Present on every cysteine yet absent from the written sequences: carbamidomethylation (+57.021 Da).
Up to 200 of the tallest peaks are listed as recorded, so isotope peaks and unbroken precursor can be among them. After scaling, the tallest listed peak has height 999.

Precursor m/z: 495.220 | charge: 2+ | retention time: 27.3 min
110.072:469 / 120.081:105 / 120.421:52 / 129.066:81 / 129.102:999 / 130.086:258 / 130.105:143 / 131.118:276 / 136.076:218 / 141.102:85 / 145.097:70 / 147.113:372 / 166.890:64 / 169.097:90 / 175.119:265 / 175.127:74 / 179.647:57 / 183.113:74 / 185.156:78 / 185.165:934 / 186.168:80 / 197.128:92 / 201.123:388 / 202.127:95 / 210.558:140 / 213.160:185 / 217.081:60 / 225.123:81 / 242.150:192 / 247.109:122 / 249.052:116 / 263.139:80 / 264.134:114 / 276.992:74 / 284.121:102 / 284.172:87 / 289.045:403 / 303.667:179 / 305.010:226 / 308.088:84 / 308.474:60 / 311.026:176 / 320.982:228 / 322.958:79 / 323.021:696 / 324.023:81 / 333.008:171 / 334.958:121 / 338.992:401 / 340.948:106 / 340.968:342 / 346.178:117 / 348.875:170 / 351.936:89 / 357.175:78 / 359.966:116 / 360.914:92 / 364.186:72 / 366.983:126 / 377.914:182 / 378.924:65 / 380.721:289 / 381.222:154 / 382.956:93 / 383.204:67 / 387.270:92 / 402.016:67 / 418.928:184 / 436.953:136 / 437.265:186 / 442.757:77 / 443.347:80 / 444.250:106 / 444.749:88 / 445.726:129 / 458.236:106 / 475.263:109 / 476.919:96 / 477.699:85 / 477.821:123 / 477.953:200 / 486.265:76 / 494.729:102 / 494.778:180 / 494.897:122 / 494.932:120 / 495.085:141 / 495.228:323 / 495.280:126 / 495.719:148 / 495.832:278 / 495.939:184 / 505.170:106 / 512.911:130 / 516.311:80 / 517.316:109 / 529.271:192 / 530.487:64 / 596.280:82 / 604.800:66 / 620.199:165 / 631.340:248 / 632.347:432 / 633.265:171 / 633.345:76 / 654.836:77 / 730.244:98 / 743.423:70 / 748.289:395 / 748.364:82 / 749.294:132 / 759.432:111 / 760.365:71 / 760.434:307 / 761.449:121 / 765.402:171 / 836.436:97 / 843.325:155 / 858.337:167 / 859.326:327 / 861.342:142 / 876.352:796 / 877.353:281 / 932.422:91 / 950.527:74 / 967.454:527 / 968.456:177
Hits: {"IQDWYDK and a sodium ion in place of a proton (+21.982 Da), position not fixed by the fragments": 0.90}
From protein: Keratin, type I cytoskeletal 9 (KRT9, P35527)
Species: Homo sapiens
Observed mass: 988.425 Da
Peaks accounted for:
147.11 y1
284.12 y2
633.27 y4
748.29 y5
876.35 y6
242.15 b2
357.18 b3
843.33 b6
129.10 y1-H2O
130.09 y1-NH3
858.34 y6-H2O
859.33 y6-NH3
225.12 b2-NH3
136.08 immonium Y
130.11 y1-H2O+i
749.29 y5+i
877.35 y6+i

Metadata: Species: Mus musculus. Recorded for this sample: strain: N2a; material: cell lysate; treatment: PLA2G6 antibody pull-down; medium: DMEM with 10% fetal bovine serum; extract: co-immunoprecipitation, in-gel trypsin digest. Digestion: trypsin. Fragmentation by HCD; spectra measured on Q Exactive.